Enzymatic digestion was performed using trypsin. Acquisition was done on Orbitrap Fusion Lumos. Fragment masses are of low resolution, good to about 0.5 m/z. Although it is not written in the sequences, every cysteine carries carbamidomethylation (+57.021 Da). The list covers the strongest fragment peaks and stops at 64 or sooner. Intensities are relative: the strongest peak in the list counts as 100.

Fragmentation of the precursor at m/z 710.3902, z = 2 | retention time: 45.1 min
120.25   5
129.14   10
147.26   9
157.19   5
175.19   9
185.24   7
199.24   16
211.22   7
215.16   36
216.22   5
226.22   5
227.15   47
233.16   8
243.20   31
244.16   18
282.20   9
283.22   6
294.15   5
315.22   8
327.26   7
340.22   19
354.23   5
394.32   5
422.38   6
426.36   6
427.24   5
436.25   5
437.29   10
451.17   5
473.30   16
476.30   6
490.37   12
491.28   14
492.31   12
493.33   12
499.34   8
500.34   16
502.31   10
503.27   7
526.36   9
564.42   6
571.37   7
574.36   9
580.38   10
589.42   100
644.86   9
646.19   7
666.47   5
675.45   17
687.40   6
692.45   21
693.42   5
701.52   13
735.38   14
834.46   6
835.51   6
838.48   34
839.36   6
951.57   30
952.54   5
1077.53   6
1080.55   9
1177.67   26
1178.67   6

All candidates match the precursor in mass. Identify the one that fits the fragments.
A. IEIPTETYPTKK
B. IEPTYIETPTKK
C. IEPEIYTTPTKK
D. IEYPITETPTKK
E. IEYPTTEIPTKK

Answer: C, IEPEIYTTPTKK.

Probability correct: 99%
Assigned peaks: y1-H2O (129.14), y1 (147.26), a2 (215.16), b2 (243.20), b3 (340.22), b4-H2O (451.17), y4 (473.30), y8++ (476.30), b5-H2O (564.42), y5 (574.36), y10-H2O++ (580.38), y10++ (589.42), y11-H2O++ (644.86), y6 (675.45), precursor-H2O++ (701.52), y7 (838.48), y7 iso1 (839.36), y8 (951.57), y8 iso1 (952.54), y9 (1080.55), y10 (1177.67), y10 iso1 (1178.67)